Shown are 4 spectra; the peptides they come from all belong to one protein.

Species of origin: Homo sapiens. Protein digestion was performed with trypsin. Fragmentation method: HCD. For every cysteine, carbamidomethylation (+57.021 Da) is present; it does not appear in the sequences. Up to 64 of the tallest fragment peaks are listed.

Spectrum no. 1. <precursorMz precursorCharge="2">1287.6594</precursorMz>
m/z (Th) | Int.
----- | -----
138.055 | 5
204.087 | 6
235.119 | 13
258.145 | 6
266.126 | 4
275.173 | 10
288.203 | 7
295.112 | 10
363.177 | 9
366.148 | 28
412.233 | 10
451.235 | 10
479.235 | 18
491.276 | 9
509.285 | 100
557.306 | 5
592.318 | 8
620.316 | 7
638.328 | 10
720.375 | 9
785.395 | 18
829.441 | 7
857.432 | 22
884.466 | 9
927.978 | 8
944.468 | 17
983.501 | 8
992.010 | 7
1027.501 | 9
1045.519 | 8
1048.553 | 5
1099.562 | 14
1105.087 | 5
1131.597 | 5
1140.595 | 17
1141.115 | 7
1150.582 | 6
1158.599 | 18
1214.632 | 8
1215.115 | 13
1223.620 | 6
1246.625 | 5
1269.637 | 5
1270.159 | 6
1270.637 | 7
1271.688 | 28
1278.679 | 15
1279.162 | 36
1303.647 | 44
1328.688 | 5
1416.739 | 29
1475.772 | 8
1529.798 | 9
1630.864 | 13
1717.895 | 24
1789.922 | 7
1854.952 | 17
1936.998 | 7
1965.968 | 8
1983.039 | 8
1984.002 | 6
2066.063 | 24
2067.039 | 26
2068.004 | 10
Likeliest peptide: YMALIQHSTIIGFSQVFEPHQK
Probability: 0.99
Peak labels: 509.285 (y_4), 1303.647 (y_11), 1279.162 (p-NH3^2), 1416.739 (y_12), 1271.688 (b_11), 366.148 (b_3), 1717.895 (y_15), 2066.063 (b_18), 857.432 (b_7), 479.235 (b_4), 1158.599 (b_10), 785.395 (y_6), 1854.952 (y_16), 1140.595 (y_20^2), 944.468 (b_8), 1278.679 (p-H2O^2), 1099.562 (y_9), 235.119 (internal PH), 1630.864 (y_14), 412.233 (y_3), 451.235 (a_4), 275.173 (y_2), 638.328 (y_5), 295.112 (b_2), 884.466 (y_7), 491.276 (y_4-H2O), 363.177 (internal PHQ), 1529.798 (y_13), 1027.501 (b_9-H2O), 720.375 (b_6), 983.501 (y_17-NH3^2), 1045.519 (b_9), 1475.772 (b_13), 1965.968 (y_17-NH3), 1983.039 (y_17), 1214.632 (b_21^2), 927.978 (y_16^2), 592.318 (b_5), 620.316 (y_5-H2O), 829.441 (a_7), 992.010 (y_17^2), 1936.998 (b_17), 1789.922 (b_16), 258.145 (y_2-NH3), 1150.582 (b_20^2), 1048.553 (y_18^2), 1246.625 (y_10), 1131.597 (y_20-H2O^2), 1105.087 (y_19^2), 1328.688 (b_12), 266.126 (internal QH)

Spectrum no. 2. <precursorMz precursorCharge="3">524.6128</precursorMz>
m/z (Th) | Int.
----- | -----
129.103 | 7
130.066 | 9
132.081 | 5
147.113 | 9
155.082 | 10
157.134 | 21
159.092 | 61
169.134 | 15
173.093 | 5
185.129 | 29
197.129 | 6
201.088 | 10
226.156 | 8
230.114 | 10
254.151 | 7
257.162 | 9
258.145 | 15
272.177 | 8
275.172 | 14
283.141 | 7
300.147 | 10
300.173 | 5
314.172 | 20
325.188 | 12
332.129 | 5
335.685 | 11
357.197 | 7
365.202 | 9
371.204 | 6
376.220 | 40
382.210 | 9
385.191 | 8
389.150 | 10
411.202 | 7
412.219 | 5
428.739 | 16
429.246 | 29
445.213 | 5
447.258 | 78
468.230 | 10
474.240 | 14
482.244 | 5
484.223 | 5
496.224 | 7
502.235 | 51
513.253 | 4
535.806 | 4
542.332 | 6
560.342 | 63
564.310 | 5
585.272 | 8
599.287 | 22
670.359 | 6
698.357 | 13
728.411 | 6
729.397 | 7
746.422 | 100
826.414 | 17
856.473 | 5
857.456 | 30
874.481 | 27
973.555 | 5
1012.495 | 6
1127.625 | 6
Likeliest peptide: IAEMGPVQWLATQK
Probability: 0.99
Peak labels: 746.422 (y_6), 447.258 (y_4), 560.342 (y_5), 159.092 (imm(W)), 502.235 (b_5), 376.220 (y_3), 857.456 (y_7-NH3), 185.129 (b_2), 429.246 (y_4-H2O), 874.481 (y_7), 599.287 (b_6), 157.134 (a_2), 314.172 (b_3), 826.414 (b_8), 428.739 (y_7-H2O^2), 258.145 (y_2-NH3), 169.134 (internal PV-CO), 275.172 (y_2), 474.240 (a_5), 698.357 (b_7), 325.188 (internal PVQ), 230.114 (internal TQ), 389.150 (internal AEMG), 155.082 (internal GP), 201.088 (internal AE), 257.162 (y_2-H2O), 147.113 (y_1), 382.210 (internal GPVQ), 365.202 (y_6-NH3^2), 272.177 (internal WL-CO), 385.191 (internal MGPV), 129.103 (y_1-H2O), 254.151 (internal GPV), 729.397 (y_6-NH3), 1012.495 (b_9), 728.411 (y_6-H2O), 542.332 (y_5-H2O), 1127.625 (y_10), 197.129 (internal PV), 670.359 (a_7), 484.223 (b_5-H2O), 173.093 (internal AT), 856.473 (y_7-H2O), 332.129 (internal AEM), 564.310 (y_10^2), 973.555 (y_8), 445.213 (b_4), 300.173 (internal WL), 535.806 (y_9^2)

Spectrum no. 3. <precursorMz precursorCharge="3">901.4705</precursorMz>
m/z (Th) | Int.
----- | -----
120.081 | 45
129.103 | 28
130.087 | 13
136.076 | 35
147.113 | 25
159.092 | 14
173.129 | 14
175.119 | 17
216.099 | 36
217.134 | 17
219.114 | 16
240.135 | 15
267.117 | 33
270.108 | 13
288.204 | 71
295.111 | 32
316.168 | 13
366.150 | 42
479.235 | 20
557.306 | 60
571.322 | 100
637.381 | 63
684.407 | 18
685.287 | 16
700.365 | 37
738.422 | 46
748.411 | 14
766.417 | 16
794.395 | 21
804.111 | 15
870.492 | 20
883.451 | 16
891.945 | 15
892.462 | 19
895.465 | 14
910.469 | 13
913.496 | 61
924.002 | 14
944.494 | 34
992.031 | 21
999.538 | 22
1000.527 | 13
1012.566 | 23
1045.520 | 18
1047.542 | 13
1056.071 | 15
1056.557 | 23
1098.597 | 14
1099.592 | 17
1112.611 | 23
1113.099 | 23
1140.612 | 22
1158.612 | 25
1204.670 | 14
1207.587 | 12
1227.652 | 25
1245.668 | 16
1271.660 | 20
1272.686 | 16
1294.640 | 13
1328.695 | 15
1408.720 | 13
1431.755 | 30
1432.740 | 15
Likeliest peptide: YMALIQHSTIIGFSQVFEPHQKK
Probability: 0.99
Peak labels: 637.381 (y_5), 913.496 (y_7), 120.081 (imm(F)), 366.150 (b_3), 216.099 (internal SQ), 136.076 (imm(Y)), 267.117 (a_2), 295.111 (b_2), 1431.755 (y_12), 129.103 (y_1-H2O), 1227.652 (y_10), 1158.612 (b_10), 147.113 (y_1), 1012.566 (y_8), 1112.611 (y_19^2), 1140.612 (y_9), 992.031 (y_17^2), 1271.660 (b_11), 479.235 (b_4), 1045.520 (b_9), 766.417 (y_6), 1328.695 (b_12), 1056.071 (y_18^2), 1204.670 (y_21^2), 895.465 (b_16^2), 748.411 (y_6-H2O), 1047.542 (y_18-NH3^2), 130.087 (y_1-NH3), 316.168 (internal MAL)

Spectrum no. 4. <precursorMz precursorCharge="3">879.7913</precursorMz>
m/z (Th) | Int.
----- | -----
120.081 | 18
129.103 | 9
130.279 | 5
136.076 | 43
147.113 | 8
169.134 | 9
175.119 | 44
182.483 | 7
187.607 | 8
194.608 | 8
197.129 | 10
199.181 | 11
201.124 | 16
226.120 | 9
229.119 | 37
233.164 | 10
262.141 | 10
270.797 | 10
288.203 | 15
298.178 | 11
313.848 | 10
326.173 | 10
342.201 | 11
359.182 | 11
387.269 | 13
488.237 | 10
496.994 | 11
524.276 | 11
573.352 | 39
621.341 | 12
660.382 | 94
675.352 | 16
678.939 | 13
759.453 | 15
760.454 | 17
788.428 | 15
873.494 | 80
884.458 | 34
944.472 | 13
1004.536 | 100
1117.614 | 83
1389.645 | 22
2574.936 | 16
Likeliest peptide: VEPVTTSVATGDYSILMNVSWVLR
Probability: 0.99
Peak labels: 1004.536 (y_8), 660.382 (y_5), 1117.614 (y_9), 873.494 (y_7), 175.119 (y_1), 136.076 (imm(Y)), 573.352 (y_4), 229.119 (b_2), 1389.645 (b_14-H2O), 201.124 (a_2), 759.453 (y_6), 288.203 (y_2), 387.269 (y_3), 298.178 (a_3), 326.173 (b_3), 197.129 (internal PV), 169.134 (internal PV-CO)

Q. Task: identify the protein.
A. Interleukin-17 receptor B (IL17RB, Q9NRM6).

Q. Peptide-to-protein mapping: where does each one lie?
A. VEPVTTSVATGDYSILMNVSWVLR (50-73), YMALIQHSTIIGFSQVFEPHQK (207-228), YMALIQHSTIIGFSQVFEPHQKK (207-229), IAEMGPVQWLATQK (373-386).

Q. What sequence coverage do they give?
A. 12%, that is 61 of 502 residues.